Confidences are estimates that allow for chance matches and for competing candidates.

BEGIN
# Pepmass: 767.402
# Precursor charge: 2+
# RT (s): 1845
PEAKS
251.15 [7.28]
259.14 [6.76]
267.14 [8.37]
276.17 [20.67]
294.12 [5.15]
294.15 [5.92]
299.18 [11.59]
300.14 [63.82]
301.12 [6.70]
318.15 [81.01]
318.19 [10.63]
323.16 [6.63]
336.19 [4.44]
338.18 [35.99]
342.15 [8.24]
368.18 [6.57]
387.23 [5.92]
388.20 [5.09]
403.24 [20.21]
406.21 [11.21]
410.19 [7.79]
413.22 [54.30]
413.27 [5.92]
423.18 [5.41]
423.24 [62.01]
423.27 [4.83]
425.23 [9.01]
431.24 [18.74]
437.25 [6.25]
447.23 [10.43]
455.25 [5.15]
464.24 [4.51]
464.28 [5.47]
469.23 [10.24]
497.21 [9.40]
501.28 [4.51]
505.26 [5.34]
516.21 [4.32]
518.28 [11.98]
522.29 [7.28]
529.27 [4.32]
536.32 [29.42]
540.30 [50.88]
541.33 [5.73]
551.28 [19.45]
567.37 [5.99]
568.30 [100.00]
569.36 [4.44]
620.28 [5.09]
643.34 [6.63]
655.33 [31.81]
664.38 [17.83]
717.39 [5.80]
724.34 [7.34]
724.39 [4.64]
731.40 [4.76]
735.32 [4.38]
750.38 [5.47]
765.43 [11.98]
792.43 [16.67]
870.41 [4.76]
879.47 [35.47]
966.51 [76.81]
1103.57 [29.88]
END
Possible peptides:
1) MVSIHSSQQIFTR (0.99)
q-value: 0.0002
Taxon: Hordeum vulgare
Peak assignments: int(IH) 251.15 | y2-17 259.14 | y2 276.17 | b3-18 300.14 | b3 318.15 | int(SIH) 338.18 | a4 403.24 | y3-17 406.21 | b4-18 413.22 | y3 423.24 | b4 431.24 | y4 536.32 | a5 540.30 | b5 568.30 | y11-18^2+ 643.34 | b6 655.33 | y5 664.38 | y6 792.43 | b8 870.41 | y7 879.47 | y8 966.51 | y9 1103.57

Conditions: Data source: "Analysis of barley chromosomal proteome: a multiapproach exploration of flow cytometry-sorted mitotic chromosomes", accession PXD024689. In terms of species, the sample is from Hordeum vulgare. Experimental condition: strain: Morex. Proteolysis was carried out with trypsin. The experiment used maXis as its mass spectrometer.